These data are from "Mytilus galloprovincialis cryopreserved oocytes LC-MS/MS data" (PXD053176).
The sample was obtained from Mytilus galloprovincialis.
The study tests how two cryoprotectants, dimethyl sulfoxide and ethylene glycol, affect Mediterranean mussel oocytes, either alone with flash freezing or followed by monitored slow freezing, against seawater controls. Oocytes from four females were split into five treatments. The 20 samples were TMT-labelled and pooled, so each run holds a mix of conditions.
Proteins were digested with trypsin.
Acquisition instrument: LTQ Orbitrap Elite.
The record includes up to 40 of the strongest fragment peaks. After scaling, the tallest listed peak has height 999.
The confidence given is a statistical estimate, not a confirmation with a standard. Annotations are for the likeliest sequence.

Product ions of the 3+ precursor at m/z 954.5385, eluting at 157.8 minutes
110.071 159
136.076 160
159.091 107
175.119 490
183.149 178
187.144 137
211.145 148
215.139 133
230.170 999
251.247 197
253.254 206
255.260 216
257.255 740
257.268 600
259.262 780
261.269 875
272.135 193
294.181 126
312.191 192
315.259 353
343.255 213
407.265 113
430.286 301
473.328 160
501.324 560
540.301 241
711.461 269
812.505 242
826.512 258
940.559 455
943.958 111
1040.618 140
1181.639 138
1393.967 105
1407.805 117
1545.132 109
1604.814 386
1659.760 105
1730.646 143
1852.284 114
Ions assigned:
175.119 y1 +R
826.512 y7
940.559 y8 +N
343.255 b1 +[+229.1629]-I
430.286 b2 +S
501.324 b3 +A
711.461 b5 +PI
812.505 b6 +T
1040.618 b8 +ID
272.135 y2-NH3
315.259 a1
473.328 a3
294.181 PIT-H2O internal
312.191 PIT internal
540.301 PITID internal
230.170 whole tag
Best match: [+229.1629]-ISAPITIDVTPPDRTDNPITLINR, 90%
PTMs: a TMT 6/10/11-plex tag on the N-terminus
Molecular formula: C123[13C]4H214N33[15N]O40
Explained intensity: 46%
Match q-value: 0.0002
Stretches of unproven order: P4-I5, I7-D8, V9-D16, P18-N23